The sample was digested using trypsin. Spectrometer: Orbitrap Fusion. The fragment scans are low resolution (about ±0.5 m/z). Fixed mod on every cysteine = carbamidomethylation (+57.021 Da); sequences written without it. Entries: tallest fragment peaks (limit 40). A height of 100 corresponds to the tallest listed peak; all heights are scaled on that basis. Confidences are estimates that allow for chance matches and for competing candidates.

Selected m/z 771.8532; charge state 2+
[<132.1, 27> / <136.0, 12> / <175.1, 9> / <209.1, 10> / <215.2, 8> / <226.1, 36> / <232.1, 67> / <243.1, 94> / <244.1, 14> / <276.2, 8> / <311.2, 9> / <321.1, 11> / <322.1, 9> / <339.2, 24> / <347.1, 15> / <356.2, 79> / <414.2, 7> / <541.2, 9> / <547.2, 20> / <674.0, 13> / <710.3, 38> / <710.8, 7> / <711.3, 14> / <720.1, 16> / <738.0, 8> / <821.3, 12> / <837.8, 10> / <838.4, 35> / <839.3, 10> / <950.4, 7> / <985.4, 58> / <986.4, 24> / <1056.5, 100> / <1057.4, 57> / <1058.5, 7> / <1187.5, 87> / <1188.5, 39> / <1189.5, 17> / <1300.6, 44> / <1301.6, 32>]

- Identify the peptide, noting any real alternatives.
  NQLMAFQYAEDGR
How sure: confident

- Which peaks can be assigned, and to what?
  175.1: y(1); 232.1: y(2); 347.1: y(3); 547.2: y(5); 710.3: y(6); 838.4: y(7); 985.4: y(8); 1056.5: y(9); 1187.5: y(10); 1300.6: y(11); 243.1: b(2); 356.2: b(3); 821.3: y(7)-NH3; 226.1: b(2)-NH3; 339.2: b(3)-NH3; 541.2: b(5)-NH3; 136.0: imm. Y; 839.3: y(7) isotope; 986.4: y(8) isotope; 1057.4: y(9) isotope; 1188.5: y(10) isotope; 1301.6: y(11) isotope

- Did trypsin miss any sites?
  No missed cleavages.